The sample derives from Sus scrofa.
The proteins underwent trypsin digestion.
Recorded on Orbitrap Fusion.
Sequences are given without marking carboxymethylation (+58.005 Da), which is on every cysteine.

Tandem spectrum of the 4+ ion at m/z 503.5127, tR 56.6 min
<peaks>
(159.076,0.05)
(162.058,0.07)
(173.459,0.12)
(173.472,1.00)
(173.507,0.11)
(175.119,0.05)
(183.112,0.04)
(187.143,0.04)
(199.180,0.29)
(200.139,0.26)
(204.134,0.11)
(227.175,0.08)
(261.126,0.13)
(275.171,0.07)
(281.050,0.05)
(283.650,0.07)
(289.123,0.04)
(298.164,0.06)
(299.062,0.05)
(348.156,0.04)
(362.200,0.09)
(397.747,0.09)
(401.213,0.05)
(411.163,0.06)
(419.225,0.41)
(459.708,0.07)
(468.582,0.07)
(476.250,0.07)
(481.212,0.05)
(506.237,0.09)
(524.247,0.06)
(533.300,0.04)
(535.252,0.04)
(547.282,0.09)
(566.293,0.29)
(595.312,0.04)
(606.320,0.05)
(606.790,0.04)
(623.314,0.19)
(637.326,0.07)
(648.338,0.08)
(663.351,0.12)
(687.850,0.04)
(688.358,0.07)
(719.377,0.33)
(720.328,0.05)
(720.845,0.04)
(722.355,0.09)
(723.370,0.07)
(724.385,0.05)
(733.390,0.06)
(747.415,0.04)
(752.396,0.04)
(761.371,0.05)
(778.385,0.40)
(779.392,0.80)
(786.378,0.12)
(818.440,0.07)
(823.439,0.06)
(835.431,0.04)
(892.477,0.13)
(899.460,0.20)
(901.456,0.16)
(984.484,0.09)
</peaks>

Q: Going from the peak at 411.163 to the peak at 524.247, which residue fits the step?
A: The spacing of 113.084 matches leucine or isoleucine (L/I), whose residue mass is 113.084.

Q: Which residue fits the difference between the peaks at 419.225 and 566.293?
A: Spacing 147.068 -> phenylalanine (F), residue mass 147.068.

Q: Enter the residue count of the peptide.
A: Its length is 19 residues.

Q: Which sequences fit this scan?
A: GEHSIVYLKPSYAFGSAGK - 99%

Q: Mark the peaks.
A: 159.08 a2; 204.13 y2; 275.17 y3; 283.65 y6 2+; 348.16 PSY internal; 362.20 y4; 401.21 y5-H2O; 411.16 b4; 419.23 y5; 476.25 KPSY internal; 506.24 b5-H2O; 524.25 b5; 566.29 y6; 606.32 b11 2+; 623.31 b6; 637.33 y7; 687.85 b12 2+; 723.37 b13 2+; 786.38 b7; 899.46 b8; 984.48 y10

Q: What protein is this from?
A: peptidylprolyl isomerase (A0A8D1LK55), residues 253 to 271; the same sequence is also encoded elsewhere (other genes: 9).

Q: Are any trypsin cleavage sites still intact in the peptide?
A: Missed cleavages: none.

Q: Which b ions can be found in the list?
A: b4, b5, b6, b7, b8, b11, b12 and b13.

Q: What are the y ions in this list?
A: y2, y3, y4, y5, y6, y7 and y10.